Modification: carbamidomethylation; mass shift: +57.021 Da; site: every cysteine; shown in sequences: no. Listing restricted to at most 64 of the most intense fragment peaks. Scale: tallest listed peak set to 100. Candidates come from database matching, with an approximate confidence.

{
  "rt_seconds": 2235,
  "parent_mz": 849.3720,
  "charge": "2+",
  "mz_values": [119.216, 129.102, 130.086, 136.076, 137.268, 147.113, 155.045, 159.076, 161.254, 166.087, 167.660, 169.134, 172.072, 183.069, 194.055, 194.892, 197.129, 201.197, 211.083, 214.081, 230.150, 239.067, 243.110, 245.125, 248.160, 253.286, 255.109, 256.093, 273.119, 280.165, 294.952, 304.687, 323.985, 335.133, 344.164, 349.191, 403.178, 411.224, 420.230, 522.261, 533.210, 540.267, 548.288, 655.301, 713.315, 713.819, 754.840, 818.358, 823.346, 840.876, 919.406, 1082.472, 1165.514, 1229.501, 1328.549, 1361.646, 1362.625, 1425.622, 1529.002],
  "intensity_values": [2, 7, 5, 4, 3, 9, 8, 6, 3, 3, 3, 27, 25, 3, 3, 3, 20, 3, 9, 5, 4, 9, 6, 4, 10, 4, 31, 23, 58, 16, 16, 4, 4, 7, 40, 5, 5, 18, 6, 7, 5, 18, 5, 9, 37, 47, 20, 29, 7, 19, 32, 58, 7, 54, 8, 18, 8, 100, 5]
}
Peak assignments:
m/z 147.113: y1+ +K
m/z 248.160: y2+ +T
m/z 411.224: y3+ +Y
m/z 540.267: y4+ +E
m/z 818.358: y6+ +YD
m/z 919.406: y7+ +T
m/z 1082.472: y8+ +Y
m/z 1229.501: y9+ +M[Oxidation]
m/z 1425.622: y11+ +PV
m/z 713.315: y11++
m/z 172.072: b2+ +NG
m/z 273.119: b3+ +T
m/z 129.102: y1-H2O+
m/z 130.086: y1-NH3+
m/z 230.150: y2-H2O+
m/z 522.261: y4-H2O+
m/z 754.840: y12-H2O++
m/z 155.045: b2-NH3+
m/z 255.109: b3-H2O+
m/z 256.093: b3-NH3+
m/z 245.125: a3+
m/z 159.076: internal GT
m/z 169.134: internal PV-CO
m/z 197.129: internal PV
m/z 344.164: internal PVM[Oxidation]
m/z 136.076: immonium Y
m/z 713.819: y11++ M+1
Interpretation: NGTPVM[Oxidation]YTYDEYTK (confidence 99%)
Modifications: oxidation on M6; Bonds covered: 10 of 13; Protein: Collagen alpha-1(X) chain (COL10A1, Q03692); Position in protein: 617-630; Order not fixed by the main ion series: N1-G2, P4-V5, Y9-D10

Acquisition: The sample under study is from Homo sapiens. Proteolysis was carried out with trypsin. The method of fragmentation was HCD.